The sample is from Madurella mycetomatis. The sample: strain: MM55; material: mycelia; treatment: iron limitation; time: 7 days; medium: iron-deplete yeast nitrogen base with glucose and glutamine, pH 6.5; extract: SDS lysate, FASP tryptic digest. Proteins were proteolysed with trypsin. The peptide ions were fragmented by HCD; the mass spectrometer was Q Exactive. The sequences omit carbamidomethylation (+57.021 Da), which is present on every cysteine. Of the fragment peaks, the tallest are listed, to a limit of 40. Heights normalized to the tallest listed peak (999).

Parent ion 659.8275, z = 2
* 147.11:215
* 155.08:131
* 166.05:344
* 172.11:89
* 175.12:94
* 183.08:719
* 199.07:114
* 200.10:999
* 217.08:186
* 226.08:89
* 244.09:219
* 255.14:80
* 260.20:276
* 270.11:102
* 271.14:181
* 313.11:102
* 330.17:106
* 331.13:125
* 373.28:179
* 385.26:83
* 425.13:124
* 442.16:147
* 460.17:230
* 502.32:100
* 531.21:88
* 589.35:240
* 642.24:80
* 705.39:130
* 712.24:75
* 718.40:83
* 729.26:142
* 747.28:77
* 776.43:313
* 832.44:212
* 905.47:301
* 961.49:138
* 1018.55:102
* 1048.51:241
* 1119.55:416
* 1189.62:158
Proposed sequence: AQASENESEILK
Confidence in the match: high, 99%
Mods: none; Chemical formula: C54H91N15O23; From protein: Redox protein fmp46, mitochondrial (MMYC01_203957, A0A175W6V7); Measured neutral mass: 1317.640 Da
Peak assignments: 147.11 is y(1)+, 172.11 is a(2)+, 183.08 is b(2)-NH3+, 199.07 is int(SE-H2O), 200.10 is b(2)+, 217.08 is int(SE), 226.08 is int(EN-H2O), 244.09 is int(EN), 260.20 is y(2)+, 271.14 is b(3)+, 313.11 is int(SEN-H2O), 330.17 is int(SEI), 331.13 is int(SEN), 373.28 is y(3)+, 460.17 is int(SENE), 502.32 is y(4)+, 589.35 is y(5)+, 718.40 is y(6)+, 832.44 is y(7)+, 961.49 is y(8)+, 1048.51 is y(9)+, 1119.55 is y(10)+
Likely co-fragmented peptide: KGNLEAATSALSR (2+), giving 175.12 is y(1)+, 705.39 is y(7)+, 776.43 is y(8)+, 905.47 is y(9)+, 1018.55 is y(10)+, 1189.62 is y(12)+